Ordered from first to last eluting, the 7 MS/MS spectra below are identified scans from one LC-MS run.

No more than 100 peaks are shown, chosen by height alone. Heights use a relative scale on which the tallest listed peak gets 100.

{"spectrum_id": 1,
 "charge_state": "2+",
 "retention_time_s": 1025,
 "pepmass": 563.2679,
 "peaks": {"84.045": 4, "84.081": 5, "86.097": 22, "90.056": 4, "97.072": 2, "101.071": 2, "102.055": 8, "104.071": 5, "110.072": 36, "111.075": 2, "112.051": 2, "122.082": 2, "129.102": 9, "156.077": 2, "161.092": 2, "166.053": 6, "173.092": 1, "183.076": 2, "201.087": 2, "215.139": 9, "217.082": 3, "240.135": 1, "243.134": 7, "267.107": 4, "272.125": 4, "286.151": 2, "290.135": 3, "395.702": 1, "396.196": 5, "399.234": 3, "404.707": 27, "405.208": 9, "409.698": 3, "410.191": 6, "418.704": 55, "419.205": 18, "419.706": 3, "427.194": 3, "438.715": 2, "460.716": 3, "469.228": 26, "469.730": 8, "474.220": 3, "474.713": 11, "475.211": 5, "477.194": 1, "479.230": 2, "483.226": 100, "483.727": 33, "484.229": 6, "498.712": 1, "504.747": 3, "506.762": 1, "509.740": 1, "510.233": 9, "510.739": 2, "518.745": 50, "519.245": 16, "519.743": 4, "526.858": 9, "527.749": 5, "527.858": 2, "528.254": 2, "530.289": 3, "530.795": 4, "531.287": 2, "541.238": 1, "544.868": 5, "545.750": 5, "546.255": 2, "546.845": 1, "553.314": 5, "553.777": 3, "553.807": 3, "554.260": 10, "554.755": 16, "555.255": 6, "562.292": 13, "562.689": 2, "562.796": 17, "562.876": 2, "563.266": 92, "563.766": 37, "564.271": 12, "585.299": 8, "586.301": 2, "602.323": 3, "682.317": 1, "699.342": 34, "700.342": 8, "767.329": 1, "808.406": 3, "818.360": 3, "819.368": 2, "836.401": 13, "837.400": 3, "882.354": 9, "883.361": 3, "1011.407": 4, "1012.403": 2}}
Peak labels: 90.056 y(1) +A, 161.092 y(2) +A, 290.135 y(3) +E, 427.194 y(4) +H, 541.238 y(5) +N, 286.151 b(2) +RE, 399.234 b(3) +I, 585.299 b(5) +GE, 699.342 b(6) +N, 836.401 b(7) +H, 418.704 b(7)^2, 483.226 b(8)^2 +E, 518.745 b(9)^2 +A, 272.125 y(3)-H2O, 682.317 b(6)-NH3, 409.698 b(7)-H2O^2, 410.191 b(7)-NH3^2, 474.220 b(8)-H2O^2, 474.713 b(8)-NH3^2, 509.740 b(9)-H2O^2, 510.233 b(9)-NH3^2, 808.406 a(7), 554.260 prec-H2O^2, 554.755 prec-NH3^2, 563.266 prec^2, 173.092 internal EA-CO, 183.076 internal EA-H2O, 201.087 internal EA, 215.139 internal EI-CO, 243.134 internal EI, 267.107 internal HE, 84.045 imm. E-H2O, 86.097 imm. L/I, 102.055 imm. E, 110.072 imm. H, 111.075 imm. H isotope, 419.205 b(7)^2 isotope, 419.706 b(7)^2 2nd isotope, 475.211 b(8)-NH3^2 isotope, 483.727 b(8)^2 isotope, 484.229 b(8)^2 2nd isotope, 510.739 b(9)-NH3^2 isotope, 519.245 b(9)^2 isotope, 519.743 b(9)^2 2nd isotope, 555.255 prec-NH3^2 isotope, 563.766 prec^2 isotope, 564.271 prec^2 2nd isotope, 586.301 b(5) isotope, 700.342 b(6) isotope, 837.400 b(7) isotope
Possible peptides:
1. REIGENHEAA - 99%
Bond coverage: 7 of 9

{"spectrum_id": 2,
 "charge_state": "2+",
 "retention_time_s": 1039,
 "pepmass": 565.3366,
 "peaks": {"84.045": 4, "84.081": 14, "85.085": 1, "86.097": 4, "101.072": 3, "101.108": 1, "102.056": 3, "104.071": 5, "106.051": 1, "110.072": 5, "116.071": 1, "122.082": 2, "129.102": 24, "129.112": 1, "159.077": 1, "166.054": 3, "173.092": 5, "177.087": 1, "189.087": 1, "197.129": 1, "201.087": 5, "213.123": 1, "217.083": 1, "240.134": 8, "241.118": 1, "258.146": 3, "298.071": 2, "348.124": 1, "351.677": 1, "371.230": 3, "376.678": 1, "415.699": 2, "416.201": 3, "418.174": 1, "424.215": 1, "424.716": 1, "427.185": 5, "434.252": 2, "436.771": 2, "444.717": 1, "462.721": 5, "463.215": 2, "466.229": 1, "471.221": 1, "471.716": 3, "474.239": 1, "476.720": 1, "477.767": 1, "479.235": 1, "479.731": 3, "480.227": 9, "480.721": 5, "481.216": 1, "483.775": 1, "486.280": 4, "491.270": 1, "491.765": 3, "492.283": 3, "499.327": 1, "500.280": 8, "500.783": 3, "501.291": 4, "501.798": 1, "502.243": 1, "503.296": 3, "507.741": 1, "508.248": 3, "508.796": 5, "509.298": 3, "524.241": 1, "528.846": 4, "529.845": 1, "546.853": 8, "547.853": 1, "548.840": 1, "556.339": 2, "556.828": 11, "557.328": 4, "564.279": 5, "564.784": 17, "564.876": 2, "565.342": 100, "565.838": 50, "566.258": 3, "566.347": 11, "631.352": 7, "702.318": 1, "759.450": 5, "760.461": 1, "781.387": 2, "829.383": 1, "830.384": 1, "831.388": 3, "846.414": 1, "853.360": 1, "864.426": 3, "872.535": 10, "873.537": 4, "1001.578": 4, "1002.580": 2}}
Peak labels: 503.296 y(4), 631.352 y(5) +Q, 759.450 y(6) +K, 872.535 y(7) +L, 436.771 y(7)^2, 1001.578 y(8) +E, 501.291 y(8)^2, 258.146 b(2) +KE, 371.230 b(3) +L, 499.327 b(4) +K, 492.283 y(8)-H2O^2, 240.134 b(2)-H2O, 241.118 b(2)-NH3, 101.108 a(1), 556.339 prec-H2O^2, 556.828 prec-NH3^2, 565.342 prec^2, 84.045 imm. E-H2O, 84.081 imm. K-NH3, 86.097 imm. L/I, 101.072 imm. Q, 102.056 imm. E, 85.085 imm. K-NH3 isotope, 557.328 prec-NH3^2 isotope, 873.537 y(7) isotope, 1002.580 y(8) isotope
Possible peptides:
1. KELKQSRQL - 99%
Bond coverage: 5 of 8

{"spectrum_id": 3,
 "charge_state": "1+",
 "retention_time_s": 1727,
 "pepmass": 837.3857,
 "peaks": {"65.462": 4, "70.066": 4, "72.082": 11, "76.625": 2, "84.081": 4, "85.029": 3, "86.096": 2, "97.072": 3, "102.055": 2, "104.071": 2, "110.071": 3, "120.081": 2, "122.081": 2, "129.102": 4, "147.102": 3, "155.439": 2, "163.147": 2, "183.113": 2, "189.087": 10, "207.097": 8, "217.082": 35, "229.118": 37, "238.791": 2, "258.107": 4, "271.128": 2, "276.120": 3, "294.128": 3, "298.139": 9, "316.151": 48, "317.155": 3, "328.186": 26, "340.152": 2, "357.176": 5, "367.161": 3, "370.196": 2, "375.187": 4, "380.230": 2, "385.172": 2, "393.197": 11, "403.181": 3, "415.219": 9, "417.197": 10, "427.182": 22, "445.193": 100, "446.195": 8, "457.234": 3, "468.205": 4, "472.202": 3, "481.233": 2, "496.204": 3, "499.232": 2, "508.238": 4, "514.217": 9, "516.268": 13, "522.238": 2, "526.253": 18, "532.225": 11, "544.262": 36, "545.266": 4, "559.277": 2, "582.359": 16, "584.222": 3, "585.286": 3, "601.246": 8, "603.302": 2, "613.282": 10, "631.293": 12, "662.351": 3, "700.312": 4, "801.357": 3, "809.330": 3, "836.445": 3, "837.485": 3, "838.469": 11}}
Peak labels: 207.097 y(2) +ST, 294.128 y(3) +S, 393.197 y(4) +V, 522.238 y(5) +E, 217.082 b(2) +SE, 316.151 b(3) +V, 445.193 b(4) +E, 544.262 b(5) +V, 631.293 b(6) +S, 276.120 y(3)-H2O, 375.187 y(4)-H2O, 603.302 y(6)-H2O, 427.182 b(4)-H2O, 526.253 b(5)-H2O, 613.282 b(6)-H2O, 700.312 b(7)-H2O, 189.087 a(2), 417.197 a(4), 516.268 a(5), 229.118 internal EV, 328.186 internal VEV, 403.181 internal EVSS, 415.219 internal VEVS, 72.082 imm. V, 102.055 imm. E, 317.155 b(3) isotope, 446.195 b(4) isotope, 545.266 b(5) isotope
Possible peptides:
1. SEVEVSST - 99%
Bond coverage: 5 of 7

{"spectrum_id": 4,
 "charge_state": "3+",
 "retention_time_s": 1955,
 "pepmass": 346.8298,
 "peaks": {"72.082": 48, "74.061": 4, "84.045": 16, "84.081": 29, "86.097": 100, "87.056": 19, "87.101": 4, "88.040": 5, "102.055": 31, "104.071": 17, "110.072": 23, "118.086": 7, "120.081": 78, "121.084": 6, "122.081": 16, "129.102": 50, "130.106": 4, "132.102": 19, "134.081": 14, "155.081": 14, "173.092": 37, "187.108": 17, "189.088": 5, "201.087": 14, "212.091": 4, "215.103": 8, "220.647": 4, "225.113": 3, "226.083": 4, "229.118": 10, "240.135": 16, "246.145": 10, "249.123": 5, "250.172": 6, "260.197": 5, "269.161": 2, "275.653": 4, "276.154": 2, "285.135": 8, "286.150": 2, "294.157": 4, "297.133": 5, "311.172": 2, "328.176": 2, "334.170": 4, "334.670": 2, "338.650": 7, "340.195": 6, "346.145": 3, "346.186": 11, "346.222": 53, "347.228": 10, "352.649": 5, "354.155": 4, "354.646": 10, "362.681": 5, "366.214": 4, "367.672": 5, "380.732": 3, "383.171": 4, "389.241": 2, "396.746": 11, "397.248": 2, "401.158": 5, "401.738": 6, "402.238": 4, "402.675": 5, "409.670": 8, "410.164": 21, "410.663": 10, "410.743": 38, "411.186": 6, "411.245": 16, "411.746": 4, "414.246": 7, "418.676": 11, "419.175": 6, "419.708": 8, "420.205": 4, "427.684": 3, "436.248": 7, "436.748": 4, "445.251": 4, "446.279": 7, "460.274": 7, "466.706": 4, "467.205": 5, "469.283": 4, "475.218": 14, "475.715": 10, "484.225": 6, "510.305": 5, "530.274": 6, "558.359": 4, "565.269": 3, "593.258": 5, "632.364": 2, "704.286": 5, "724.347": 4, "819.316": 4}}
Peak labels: 132.102 y(1) +L, 246.145 y(2) +N, 530.274 y(4) +FH, 334.170 y(5)^2 +H, 724.347 y(6) +G, 362.681 y(6)^2, 419.708 y(7)^2 +N, 484.225 y(8)^2 +E, 201.087 b(2) +AE, 229.118 y(2)-NH3, 411.186 y(7)-NH3^2, 475.218 y(8)-H2O^2, 173.092 a(2), 84.045 imm. E-H2O, 86.097 imm. L/I, 87.056 imm. N, 102.055 imm. E, 110.072 imm. H, 120.081 imm. F, 87.101 imm. L/I isotope, 121.084 imm. F isotope, 334.670 y(5)^2 isotope, 420.205 y(7)^2 isotope, 475.715 y(8)-H2O^2 isotope
Possible peptides:
1. AENGHFHNL - 99%
Bond coverage: 7 of 8

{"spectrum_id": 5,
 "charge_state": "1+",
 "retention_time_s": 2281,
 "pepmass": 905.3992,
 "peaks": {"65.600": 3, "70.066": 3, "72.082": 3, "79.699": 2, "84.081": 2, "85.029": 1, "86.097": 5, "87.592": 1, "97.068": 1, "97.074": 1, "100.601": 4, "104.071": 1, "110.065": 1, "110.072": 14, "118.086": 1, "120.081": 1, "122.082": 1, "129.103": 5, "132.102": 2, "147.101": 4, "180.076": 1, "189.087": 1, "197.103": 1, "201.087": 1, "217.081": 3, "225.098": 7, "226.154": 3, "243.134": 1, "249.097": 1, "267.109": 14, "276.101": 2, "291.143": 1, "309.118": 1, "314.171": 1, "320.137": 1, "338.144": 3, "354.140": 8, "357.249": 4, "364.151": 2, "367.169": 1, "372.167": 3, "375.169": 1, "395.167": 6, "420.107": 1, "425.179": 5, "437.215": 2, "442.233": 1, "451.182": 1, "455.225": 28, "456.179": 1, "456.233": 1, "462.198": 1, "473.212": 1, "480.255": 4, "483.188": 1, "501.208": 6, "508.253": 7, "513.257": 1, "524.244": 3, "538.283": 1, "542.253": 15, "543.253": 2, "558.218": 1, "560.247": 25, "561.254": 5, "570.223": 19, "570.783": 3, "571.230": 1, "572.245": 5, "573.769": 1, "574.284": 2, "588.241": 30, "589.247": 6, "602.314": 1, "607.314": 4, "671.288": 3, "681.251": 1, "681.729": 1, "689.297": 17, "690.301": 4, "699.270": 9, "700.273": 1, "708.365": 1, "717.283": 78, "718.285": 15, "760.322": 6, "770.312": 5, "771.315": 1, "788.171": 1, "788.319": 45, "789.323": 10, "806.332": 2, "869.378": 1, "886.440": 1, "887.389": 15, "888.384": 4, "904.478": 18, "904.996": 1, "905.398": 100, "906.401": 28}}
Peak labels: 118.086 y(1) +V, 455.225 y(4) +HEA, 542.253 y(5) +S, 217.081 b(2) +SE, 364.151 b(3) +F, 451.182 b(4) +S, 588.241 b(5) +H, 717.283 b(6) +E, 788.319 b(7) +A, 437.215 y(4)-H2O, 524.244 y(5)-H2O, 570.223 b(5)-H2O, 699.270 b(6)-H2O, 770.312 b(7)-H2O, 189.087 a(2), 560.247 a(5), 760.322 a(7), 887.389 prec-H2O, 905.398 prec, 197.103 internal SH-CO, 201.087 internal EA, 225.098 internal SH, 249.097 internal HE-H2O, 267.109 internal HE, 320.137 internal HEA-H2O, 338.144 internal HEA, 354.140 internal SHE, 372.167 internal FSH, 425.179 internal SHEA, 501.208 internal EFSH, 72.082 imm. V, 110.072 imm. H, 120.081 imm. F, 456.233 y(4) isotope, 543.253 y(5) isotope, 561.254 a(5) isotope, 571.230 b(5)-H2O isotope, 589.247 b(5) isotope, 700.273 b(6)-H2O isotope, 718.285 b(6) isotope, 771.315 b(7)-H2O isotope, 789.323 b(7) isotope, 906.401 prec isotope
Possible peptides:
1. SEFSHEAV - 99%
Bond coverage: 6 of 7

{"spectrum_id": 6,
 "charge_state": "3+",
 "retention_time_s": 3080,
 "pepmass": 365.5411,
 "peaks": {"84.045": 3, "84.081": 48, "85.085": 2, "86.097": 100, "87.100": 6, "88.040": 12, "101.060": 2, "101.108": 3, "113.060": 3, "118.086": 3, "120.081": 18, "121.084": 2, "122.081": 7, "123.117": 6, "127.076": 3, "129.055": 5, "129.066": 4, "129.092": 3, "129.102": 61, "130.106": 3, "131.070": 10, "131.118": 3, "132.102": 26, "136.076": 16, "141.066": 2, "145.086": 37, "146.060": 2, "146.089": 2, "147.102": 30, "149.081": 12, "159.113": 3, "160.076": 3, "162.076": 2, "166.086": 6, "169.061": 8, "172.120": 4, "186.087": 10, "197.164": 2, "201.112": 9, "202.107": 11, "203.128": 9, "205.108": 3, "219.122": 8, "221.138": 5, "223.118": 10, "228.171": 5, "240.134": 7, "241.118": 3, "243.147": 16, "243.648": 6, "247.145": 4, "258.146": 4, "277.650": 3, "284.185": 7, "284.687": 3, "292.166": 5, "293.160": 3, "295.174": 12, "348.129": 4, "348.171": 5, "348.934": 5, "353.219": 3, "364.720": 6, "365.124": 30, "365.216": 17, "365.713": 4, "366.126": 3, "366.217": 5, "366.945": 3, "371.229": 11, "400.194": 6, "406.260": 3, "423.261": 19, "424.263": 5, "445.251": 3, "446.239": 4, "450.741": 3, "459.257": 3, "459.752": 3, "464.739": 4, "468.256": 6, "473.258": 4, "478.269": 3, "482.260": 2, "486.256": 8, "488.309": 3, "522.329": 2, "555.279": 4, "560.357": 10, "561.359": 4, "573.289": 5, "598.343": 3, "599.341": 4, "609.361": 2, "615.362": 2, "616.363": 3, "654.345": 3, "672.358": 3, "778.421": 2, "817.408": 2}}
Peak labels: 132.102 y(1) +L, 423.261 y(3) +KY, 522.329 y(4) +V, 609.361 y(5) +S, 258.146 b(2) +KE, 371.229 b(3) +I, 486.256 b(4) +D, 573.289 b(5) +S, 672.358 b(6) +V, 482.260 b(8)^2 +KY, 240.134 b(2)-H2O, 241.118 b(2)-NH3, 353.219 b(3)-H2O, 555.279 b(5)-H2O, 654.345 b(6)-H2O, 473.258 b(8)-H2O^2, 101.108 a(1), 478.269 internal SVKY, 84.045 imm. E-H2O, 84.081 imm. K-NH3, 86.097 imm. L/I, 88.040 imm. D, 136.076 imm. Y, 85.085 imm. K-NH3 isotope, 87.100 imm. L/I isotope, 424.263 y(3) isotope
Possible peptides:
1. KEIDSVKYL - 99%
Bond coverage: 6 of 8

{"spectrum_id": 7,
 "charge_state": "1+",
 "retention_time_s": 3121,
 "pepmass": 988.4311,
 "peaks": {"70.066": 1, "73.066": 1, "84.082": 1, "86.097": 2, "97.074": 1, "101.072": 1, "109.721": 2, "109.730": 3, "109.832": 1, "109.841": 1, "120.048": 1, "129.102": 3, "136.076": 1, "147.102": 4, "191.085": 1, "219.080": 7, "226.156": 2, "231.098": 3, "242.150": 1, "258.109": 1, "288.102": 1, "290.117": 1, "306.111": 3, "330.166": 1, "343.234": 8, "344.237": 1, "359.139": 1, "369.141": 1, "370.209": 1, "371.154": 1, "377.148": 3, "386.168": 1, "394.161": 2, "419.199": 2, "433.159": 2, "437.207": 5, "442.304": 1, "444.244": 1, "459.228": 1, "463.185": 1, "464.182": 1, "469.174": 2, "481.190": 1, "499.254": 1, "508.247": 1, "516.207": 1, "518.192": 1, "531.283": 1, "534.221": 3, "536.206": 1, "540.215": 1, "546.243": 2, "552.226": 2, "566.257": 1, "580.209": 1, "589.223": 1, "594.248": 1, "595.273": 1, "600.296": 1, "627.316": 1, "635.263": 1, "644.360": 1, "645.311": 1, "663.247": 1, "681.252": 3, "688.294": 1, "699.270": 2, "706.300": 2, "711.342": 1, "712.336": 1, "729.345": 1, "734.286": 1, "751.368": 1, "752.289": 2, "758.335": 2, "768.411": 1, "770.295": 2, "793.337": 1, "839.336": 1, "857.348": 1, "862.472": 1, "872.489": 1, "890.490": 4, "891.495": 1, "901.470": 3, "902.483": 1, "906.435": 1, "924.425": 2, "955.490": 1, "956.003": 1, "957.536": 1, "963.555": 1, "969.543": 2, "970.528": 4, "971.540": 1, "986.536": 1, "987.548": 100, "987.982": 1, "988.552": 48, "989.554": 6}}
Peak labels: 437.207 y(4), 508.247 y(5) +A, 595.273 y(6) +S, 758.335 y(7) +Y, 231.098 b(2) +TE, 394.161 b(3) +Y, 481.190 b(4) +S, 552.226 b(5) +A, 699.270 b(6) +M[Oxidation], 770.295 b(7) +A, 857.348 b(8) +S, 419.199 y(4)-H2O, 444.244 y(5)-CH4SO, 463.185 b(4)-H2O, 534.221 b(5)-H2O, 635.263 b(6)-CH4SO, 681.252 b(6)-H2O, 706.300 b(7)-CH4SO, 752.289 b(7)-H2O, 793.337 b(8)-CH4SO, 839.336 b(8)-H2O, 924.425 prec-CH4SO, 288.102 internal SAM[Oxidation]-H2O, 290.117 internal AM[Oxidation]A, 306.111 internal SAM[Oxidation], 377.148 internal SAM[Oxidation]A, 469.174 internal YSAM[Oxidation], 86.097 imm. L/I, 136.076 imm. Y
Possible peptides:
1. TEYSAM[Oxidation]ASL - 99%
Bond coverage: 7 of 8

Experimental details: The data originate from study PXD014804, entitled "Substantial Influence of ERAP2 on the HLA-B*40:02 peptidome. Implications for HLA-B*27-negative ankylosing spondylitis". Sample species: Homo sapiens. Recorded for this sample: strain: HMy2.C1R transfected with HLA-B*40:02; material: B lymphoblastoid cells; extract: HLA class I-bound peptides (W6/32 immunoaffinity, acid elution). Protease digestion: not performed. Spectra were acquired by HCD fragmentation; the instrument was Q Exactive.